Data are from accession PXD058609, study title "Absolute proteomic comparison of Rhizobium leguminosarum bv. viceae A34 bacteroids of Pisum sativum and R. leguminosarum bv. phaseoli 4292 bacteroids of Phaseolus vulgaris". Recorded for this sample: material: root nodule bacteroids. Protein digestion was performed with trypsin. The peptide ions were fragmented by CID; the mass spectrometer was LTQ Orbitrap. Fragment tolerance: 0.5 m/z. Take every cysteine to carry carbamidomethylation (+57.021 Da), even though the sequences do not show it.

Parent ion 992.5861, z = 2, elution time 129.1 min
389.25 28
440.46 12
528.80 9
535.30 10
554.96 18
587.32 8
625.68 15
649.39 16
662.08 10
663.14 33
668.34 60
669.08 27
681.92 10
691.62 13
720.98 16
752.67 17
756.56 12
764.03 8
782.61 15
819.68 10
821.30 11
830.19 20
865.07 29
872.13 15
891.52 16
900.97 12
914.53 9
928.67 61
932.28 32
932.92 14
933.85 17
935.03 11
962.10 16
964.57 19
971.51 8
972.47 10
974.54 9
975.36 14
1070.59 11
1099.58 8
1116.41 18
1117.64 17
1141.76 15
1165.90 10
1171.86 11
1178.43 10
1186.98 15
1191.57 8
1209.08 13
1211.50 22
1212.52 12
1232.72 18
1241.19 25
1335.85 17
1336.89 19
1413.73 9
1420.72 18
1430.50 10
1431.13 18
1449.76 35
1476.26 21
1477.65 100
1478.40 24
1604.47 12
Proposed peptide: ALAAQVVVDGKLVANPYKK
Reliability: 99%
Modifications: none
Elemental formula: C91H154N24O25
Calculated monoisotopic mass: 1983.1517 Da
Mass error: +3.0 ppm
Matched intensity: 23%
Backbone bonds with an ion: 6 of 18
Precursor neutral mass: 1983.158 Da
Stretches of unproven order: A1-A3, A4-V8, D9-K11, V13-A14, P16-K19
Ion assignments: 535.30 (y4+) | 649.39 (y5+) | 668.34 (b14++) | 752.67 (b8+) | 819.68 (y7+) | 865.07 (y16++) | 914.53 (y8-H2O+) | 932.28 (y8+) | 1165.90 (b12+) | 1232.72 (y11+) | 1335.85 (b14+) | 1413.73 (y13-NH3+) | 1449.76 (b15+)